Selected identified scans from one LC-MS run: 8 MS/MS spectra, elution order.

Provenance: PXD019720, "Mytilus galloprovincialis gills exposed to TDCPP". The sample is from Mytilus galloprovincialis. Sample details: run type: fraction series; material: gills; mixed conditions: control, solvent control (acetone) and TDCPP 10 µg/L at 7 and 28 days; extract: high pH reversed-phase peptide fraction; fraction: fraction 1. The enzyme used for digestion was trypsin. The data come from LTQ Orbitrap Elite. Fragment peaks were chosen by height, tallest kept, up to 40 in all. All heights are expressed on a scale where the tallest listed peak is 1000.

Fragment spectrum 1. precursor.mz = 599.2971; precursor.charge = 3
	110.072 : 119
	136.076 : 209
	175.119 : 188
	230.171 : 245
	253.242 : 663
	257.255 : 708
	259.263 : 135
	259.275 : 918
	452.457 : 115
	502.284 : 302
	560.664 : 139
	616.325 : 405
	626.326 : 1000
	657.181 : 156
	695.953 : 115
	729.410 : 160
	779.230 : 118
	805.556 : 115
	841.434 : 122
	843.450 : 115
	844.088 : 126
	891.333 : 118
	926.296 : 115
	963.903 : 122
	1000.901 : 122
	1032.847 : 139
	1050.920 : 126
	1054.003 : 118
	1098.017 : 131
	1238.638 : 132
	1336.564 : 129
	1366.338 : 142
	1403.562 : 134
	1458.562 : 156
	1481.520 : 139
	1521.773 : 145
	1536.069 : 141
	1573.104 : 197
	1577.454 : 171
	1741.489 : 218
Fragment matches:
| m/z | ion |
|---|---|
| 175.119 | y1 +R |
| 626.326 | y5 |
| 502.284 | b3 +(+229.16)-GSQ |
| 616.325 | b4 +N |
| 729.410 | b5 +L |
| 843.450 | b6 +N |
| 230.171 | whole tag |
Call: (+229.16)-GSQNLNPDDPPQER
Chance of being right: 0.90

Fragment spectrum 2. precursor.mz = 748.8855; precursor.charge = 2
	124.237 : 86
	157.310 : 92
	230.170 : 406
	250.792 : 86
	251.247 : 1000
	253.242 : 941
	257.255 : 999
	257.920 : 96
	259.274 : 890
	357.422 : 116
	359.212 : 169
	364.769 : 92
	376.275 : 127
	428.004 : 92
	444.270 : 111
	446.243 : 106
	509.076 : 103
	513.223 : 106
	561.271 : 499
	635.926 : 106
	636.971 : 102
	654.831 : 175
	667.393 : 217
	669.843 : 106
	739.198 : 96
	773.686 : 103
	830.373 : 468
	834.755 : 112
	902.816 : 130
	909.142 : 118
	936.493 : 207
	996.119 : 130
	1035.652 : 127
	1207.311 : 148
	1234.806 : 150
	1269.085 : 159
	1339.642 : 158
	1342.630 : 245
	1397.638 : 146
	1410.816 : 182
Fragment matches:
| m/z | ion |
|---|---|
| 376.275 | y1 +K(+229.16) |
| 667.393 | y3 +YQ |
| 936.493 | y6 +GPD |
| 359.212 | b1 +(+229.16)-E |
| 446.243 | b2 +S |
| 561.271 | b3 +D |
| 830.373 | b6 +GPD |
| 230.170 | whole tag |
Call: (+229.16)-ESDGPDYQK(+229.16)
Chance of being right: 0.98

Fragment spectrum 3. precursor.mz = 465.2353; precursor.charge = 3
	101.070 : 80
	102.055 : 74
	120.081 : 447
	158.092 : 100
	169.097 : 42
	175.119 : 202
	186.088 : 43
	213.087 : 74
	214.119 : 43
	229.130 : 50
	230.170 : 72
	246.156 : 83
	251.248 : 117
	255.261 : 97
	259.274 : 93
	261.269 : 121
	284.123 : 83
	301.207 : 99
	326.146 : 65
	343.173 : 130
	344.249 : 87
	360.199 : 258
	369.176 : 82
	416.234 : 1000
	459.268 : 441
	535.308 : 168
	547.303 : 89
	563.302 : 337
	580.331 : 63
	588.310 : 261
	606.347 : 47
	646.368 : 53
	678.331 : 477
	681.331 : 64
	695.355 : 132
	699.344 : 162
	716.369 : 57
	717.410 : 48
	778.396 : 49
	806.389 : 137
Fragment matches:
| m/z | ion |
|---|---|
| 175.119 | y1 +R |
| 246.156 | y2 +A |
| 360.199 | y3 +N |
| 459.268 | y4 +V |
| 588.310 | y5 +E |
| 716.369 | y6 +Q |
| 301.207 | b1 +(+229.16)-A |
| 416.234 | b2 +D |
| 563.302 | b3 +F |
| 678.331 | b4 +D |
| 806.389 | b5 +Q |
| 158.092 | y1-NH3 |
| 229.130 | y2-NH3 |
| 343.173 | y3-NH3 |
| 699.344 | y6-NH3 |
| 535.308 | a3 |
| 778.396 | a5 |
| 186.088 | NA internal |
| 214.119 | VN internal |
| 101.070 | imm Q |
| 102.055 | imm E |
| 120.081 | imm F |
| 230.170 | whole tag |
Call: (+229.16)-ADFDQEVNAR
Chance of being right: 0.99

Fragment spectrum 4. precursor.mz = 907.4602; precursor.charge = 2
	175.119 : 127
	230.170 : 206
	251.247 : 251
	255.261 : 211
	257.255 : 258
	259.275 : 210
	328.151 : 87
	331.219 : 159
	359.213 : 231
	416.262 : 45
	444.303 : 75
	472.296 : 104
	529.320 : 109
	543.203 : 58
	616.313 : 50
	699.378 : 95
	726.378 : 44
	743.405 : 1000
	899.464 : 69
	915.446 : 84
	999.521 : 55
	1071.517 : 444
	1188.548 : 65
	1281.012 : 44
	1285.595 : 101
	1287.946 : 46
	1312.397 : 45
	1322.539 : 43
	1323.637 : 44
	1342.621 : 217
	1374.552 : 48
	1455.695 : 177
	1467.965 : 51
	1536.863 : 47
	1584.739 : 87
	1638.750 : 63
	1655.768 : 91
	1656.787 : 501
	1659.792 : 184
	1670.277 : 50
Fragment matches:
| m/z | ion |
|---|---|
| 175.119 | y1 +R |
| 416.262 | y3 +IQ |
| 743.405 | y6 +PTE |
| 915.446 | y8 +GD |
| 1188.548 | y11 +SGE |
| 1285.595 | y12 +P |
| 1342.621 | y13 +G |
| 1455.695 | y14 +L |
| 359.213 | b1 +(+229.16)-E |
| 472.296 | b2 +L |
| 529.320 | b3 +G |
| 899.464 | b7 |
| 1071.517 | b9 +GD |
| 726.378 | y6-NH3 |
| 331.219 | a1 |
| 444.303 | a2 |
| 328.151 | PTE internal |
| 543.203 | PSGEGD internal |
| 230.170 | whole tag |
Call: (+229.16)-ELGPSGEGDPTEIQR
Chance of being right: 0.99

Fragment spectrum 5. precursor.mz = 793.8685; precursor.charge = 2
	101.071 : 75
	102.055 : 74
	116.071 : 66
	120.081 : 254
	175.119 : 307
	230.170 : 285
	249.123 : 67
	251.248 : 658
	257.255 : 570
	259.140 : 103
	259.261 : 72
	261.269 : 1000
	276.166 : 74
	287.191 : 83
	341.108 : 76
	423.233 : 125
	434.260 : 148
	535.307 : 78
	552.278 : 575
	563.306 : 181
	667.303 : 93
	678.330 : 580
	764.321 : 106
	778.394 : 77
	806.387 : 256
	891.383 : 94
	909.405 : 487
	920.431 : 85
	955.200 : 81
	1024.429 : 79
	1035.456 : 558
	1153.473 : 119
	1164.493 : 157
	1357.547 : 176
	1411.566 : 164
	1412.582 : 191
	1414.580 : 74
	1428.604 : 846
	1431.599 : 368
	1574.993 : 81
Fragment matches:
| m/z | ion |
|---|---|
| 175.119 | y1 +R |
| 276.166 | y2 +T |
| 423.233 | y3 +F |
| 552.278 | y4 +E |
| 667.303 | y5 +D |
| 909.405 | y7 +QN |
| 1024.429 | y8 +D |
| 1153.473 | y9 +E |
| 287.191 | b1 +(+229.16)-G |
| 434.260 | b2 +F |
| 563.306 | b3 +E |
| 678.330 | b4 +D |
| 806.387 | b5 +Q |
| 920.431 | b6 +N |
| 1035.456 | b7 +D |
| 1164.493 | b8 +E |
| 259.140 | y2-NH3 |
| 764.321 | y6-NH3 |
| 535.307 | a3 |
| 778.394 | a5 |
| 249.123 | FT internal |
| 101.071 | imm Q |
| 102.055 | imm E |
| 120.081 | imm F |
| 230.170 | whole tag |
Call: (+229.16)-GFEDQNDEFTR
Chance of being right: 0.99

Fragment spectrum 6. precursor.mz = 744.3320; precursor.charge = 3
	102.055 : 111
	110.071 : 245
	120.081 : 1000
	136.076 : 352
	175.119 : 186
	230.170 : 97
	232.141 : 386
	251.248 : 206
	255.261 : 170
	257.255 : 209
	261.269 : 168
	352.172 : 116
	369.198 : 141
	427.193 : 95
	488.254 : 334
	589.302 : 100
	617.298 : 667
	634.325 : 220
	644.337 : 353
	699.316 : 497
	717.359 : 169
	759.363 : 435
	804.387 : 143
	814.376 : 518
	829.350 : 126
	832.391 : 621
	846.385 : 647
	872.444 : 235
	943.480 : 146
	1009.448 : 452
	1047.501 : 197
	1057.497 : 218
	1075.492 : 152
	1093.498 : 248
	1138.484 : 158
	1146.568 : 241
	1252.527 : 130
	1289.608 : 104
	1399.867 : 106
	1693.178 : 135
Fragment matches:
| m/z | ion |
|---|---|
| 175.119 | y1 +R |
| 232.141 | y2 +G |
| 369.198 | y3 +H |
| 699.316 | y6 +SNE |
| 846.385 | y7 +F |
| 1009.448 | y8 +Y |
| 1138.484 | y9 +E |
| 1252.527 | y10 +N |
| 488.254 | b2 +(+229.16)-EE |
| 617.298 | b3 +E |
| 832.391 | b5 +QS |
| 1093.498 | b7 +FN |
| 352.172 | y3-NH3 |
| 829.350 | y7-NH3 |
| 814.376 | b5-H2O |
| 1075.492 | b7-H2O |
| 589.302 | a3 |
| 804.387 | a5 |
| 102.055 | imm E |
| 110.071 | imm H |
| 120.081 | imm F |
| 136.076 | imm Y |
| 230.170 | whole tag |
Call: (+229.16)-EEEQSFNEYFSNEHGR
Chance of being right: 0.99

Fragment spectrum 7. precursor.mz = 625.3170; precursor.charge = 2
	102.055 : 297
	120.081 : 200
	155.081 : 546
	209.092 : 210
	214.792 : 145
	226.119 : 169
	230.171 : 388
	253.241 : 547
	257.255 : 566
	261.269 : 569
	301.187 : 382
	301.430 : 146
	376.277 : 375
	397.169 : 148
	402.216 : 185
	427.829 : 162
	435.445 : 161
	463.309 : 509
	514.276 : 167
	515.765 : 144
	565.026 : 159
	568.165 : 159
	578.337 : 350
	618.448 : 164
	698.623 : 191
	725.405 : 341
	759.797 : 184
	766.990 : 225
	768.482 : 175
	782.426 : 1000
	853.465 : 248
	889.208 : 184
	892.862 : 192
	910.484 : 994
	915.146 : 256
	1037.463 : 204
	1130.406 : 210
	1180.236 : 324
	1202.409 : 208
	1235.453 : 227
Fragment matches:
| m/z | ion |
|---|---|
| 376.277 | y1 +K(+229.16) |
| 463.309 | y2 +S |
| 578.337 | y3 +D |
| 725.405 | y4 +F |
| 782.426 | y5 +G |
| 853.465 | y6 +A |
| 910.484 | y7 +G |
| 397.169 | b4 |
| 226.119 | PGA internal |
| 102.055 | imm E |
| 120.081 | imm F |
| 230.171 | whole tag |
Call: (+42.01)-AEPGAGFDSK(+229.16)
Chance of being right: 0.99

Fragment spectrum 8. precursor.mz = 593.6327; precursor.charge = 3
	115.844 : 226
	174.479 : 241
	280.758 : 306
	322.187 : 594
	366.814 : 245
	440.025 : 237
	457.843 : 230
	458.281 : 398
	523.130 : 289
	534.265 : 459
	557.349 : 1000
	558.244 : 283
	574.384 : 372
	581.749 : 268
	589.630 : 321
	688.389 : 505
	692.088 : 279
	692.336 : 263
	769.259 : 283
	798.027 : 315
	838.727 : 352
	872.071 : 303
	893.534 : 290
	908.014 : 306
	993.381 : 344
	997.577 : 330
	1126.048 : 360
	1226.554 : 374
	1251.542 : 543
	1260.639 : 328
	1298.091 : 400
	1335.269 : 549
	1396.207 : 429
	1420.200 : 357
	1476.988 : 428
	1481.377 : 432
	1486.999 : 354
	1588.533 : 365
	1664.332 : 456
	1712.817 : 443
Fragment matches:
| m/z | ion |
|---|---|
| 322.187 | y2 +FR |
| 534.265 | y4 +PD |
| 458.281 | b2 +(+229.16)-EV |
| 557.349 | b3 +V |
| 688.389 | b4 +M |
Call: (+229.16)-EVVMALEEDPDFR
Chance of being right: 0.90